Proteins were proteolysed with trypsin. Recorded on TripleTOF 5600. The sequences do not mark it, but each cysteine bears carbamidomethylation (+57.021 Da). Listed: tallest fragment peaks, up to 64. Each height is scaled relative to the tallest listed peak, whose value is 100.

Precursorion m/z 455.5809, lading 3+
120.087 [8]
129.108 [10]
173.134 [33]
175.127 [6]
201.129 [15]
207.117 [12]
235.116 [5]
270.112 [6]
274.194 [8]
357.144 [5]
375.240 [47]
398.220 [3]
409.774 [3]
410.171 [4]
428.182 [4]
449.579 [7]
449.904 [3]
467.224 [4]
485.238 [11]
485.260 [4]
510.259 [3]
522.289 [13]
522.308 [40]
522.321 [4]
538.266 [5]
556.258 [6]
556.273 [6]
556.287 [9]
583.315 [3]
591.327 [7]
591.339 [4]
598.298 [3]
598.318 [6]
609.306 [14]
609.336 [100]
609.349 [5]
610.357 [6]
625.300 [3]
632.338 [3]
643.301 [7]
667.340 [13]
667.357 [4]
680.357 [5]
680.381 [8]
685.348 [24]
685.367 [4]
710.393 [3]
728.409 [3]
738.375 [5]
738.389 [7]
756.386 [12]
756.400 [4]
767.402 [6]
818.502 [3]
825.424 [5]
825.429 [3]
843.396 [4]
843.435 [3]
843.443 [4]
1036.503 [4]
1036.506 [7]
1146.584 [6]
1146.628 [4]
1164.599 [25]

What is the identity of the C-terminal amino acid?
That is arginine (R).

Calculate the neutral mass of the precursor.
Subtract 1.00728 from the m/z and multiply the result by 3: 1363.721 Da.

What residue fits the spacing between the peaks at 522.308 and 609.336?
Difference 87.028, in line with serine (S) (residue mass 87.032).

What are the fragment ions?
173.13 a2; 201.13 b2; 270.11 int. PGD; 274.19 y2; 357.14 int. PGDS; 375.24 y3; 428.18 int. PGDSA; 449.58 p-H2O³⁺; 449.90 p-NH3³⁺; 522.31 y4; 591.33 y5-H2O; 598.32 b6; 609.34 y5; 632.34 y12²⁺; 667.34 b7-H2O; 680.38 y6; 685.35 b7; 738.38 b8-H2O; 756.39 b8; 767.40 y7; 825.42 b9-H2O; 843.44 b9; 1036.51 y10; 1146.58 y11-H2O; 1164.60 y11

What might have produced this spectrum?
  TVKPGDSASFTVR - 0.99